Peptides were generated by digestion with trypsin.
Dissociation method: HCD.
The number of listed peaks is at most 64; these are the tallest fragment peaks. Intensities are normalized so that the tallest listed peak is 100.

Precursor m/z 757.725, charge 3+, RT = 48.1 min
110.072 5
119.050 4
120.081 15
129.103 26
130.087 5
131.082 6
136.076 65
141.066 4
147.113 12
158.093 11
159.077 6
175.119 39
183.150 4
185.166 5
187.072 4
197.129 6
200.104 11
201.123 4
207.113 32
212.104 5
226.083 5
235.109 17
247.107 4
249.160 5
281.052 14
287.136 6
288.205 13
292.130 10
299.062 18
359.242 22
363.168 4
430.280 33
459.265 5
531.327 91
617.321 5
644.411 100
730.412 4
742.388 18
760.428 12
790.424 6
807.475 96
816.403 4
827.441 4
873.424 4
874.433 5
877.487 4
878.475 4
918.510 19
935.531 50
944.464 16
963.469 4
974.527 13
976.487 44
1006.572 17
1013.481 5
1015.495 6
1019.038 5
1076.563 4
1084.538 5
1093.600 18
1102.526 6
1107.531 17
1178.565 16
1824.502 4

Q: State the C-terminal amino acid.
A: R (arginine).

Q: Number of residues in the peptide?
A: 22 amino acid residues.

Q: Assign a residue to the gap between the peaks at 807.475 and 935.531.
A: For a gap of 128.056, the match is glutamine (Q), with residue mass 128.059.

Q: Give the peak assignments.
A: 131.082 = int. AS-CO, 136.076 = imm Y, 141.066 = int. AS-H2O, 158.093 = y1-NH3, 159.077 = int. AS, 175.119 = y1, 187.072 = int. GE, 200.104 = int. AQ, 207.113 = a2, 235.109 = b2, 287.136 = int. SAQ, 288.205 = y2, 292.130 = b3, 359.242 = y3, 363.168 = b4, 430.280 = y4, 459.265 = y8-H2O 2+, 531.327 = y5, 644.411 = y6, 790.424 = b8, 807.475 = y7, 918.510 = y8-NH3, 935.531 = y8, 976.487 = b10, 1006.572 = y9, 1019.038 = y20 2+, 1093.600 = y10, 1107.531 = b11, 1178.565 = b12

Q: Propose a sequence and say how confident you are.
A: YAGALRASGEMASAQYITAALR (0.99)

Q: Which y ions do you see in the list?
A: y1, y2, y3, y4, y5, y6, y7, y8, y9, y10 and y20.